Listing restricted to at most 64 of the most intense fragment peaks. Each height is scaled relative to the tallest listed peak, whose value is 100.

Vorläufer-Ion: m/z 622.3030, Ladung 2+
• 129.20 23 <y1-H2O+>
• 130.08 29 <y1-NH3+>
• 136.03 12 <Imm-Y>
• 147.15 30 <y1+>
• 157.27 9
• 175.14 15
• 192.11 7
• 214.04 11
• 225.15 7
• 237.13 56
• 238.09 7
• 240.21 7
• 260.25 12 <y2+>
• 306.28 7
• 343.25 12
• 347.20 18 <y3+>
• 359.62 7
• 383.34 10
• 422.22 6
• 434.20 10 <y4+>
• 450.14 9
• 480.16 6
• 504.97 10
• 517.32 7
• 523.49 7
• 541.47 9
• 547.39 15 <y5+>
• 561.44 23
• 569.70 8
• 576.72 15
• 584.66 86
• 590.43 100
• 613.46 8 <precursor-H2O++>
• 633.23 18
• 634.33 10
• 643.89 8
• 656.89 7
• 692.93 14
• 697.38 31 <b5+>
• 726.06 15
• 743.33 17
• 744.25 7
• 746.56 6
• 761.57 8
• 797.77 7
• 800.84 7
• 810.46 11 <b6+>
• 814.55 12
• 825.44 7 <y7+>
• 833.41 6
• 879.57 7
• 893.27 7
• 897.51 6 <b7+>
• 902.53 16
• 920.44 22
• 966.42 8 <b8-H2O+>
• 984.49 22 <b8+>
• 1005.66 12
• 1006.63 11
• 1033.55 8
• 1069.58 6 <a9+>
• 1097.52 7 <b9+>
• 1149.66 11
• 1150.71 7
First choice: M(ox)RDYDLSSLK - high, 98%
PTMs: oxidation on M1 | Elemental formula: C52H86N14O19S | Calculated mass: 1242.5914 Da | Backbone bonds with an ion: 6 of 9 | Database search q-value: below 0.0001 | From protein: AMP-dependent synthetase and ligase (MSMEI_5255, I7FS83) | Residues: 350-359 | Species: Mycolicibacterium smegmatis

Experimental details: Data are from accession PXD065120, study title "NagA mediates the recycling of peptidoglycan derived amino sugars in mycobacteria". The sample analysed here came from Mycolicibacterium smegmatis. Experimental condition: material: whole cells; medium: Middlebrook 7H9; time: mid-exponential phase (OD600 0.8); genotype: wild type. Peptides were generated by digestion with trypsin. The data come from Orbitrap Fusion. Fragments were measured at unit resolution, so match them within 0.5 m/z.